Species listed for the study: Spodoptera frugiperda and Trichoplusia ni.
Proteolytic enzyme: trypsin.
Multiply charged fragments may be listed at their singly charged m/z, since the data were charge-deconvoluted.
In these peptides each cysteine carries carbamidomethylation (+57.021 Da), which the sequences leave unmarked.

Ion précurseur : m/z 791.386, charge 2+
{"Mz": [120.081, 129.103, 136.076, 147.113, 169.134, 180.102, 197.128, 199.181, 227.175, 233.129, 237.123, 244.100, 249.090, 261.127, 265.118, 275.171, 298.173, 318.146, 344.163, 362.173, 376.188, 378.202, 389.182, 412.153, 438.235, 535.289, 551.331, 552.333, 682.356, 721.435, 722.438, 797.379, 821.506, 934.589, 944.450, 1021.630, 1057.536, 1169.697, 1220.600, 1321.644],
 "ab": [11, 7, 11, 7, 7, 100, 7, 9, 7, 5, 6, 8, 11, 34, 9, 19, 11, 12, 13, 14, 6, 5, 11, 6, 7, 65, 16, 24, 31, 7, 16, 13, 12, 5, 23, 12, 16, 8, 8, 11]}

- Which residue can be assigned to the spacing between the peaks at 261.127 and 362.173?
  A gap of 101.046 fits threonine (T), residue mass 101.048.

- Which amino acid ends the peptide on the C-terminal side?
  K = lysine.

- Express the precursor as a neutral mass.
  Computed: 1580.757 Da. Method: (m/z − 1.00728) × 2.

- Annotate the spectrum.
  y1 (147.11), y3 (275.17), y4 (438.24), y5 (535.29), y6 (682.36), y7 (797.38), y8 (944.45), y9 (1057.54), y10 (1220.60), y11 (1321.64), b2 (261.13), b3 (362.17), y1-H2O (129.10), b2-CH4SO (197.13), b3-H2O (344.16), a2 (233.13), int TY-CO (237.12), int M(+15.99)T (249.09), int TY (265.12), int PYG (318.15), int LFD (376.19), int TYL (378.20), int PYGA (389.18), int M(+15.99)TY (412.15), imm. F (120.08), imm. Y (136.08)

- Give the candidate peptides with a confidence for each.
  1. IM(+15.99)TYLFDFPYGAK	0.99

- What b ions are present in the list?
  b2 and b3.

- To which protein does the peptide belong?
  Cytosolic purine 5'-nucleotidase isoform X1 (LOC118276080, A0A9R0DEE4, Spodoptera frugiperda), residues 313 to 325; it is shared, with other genes numbering 1.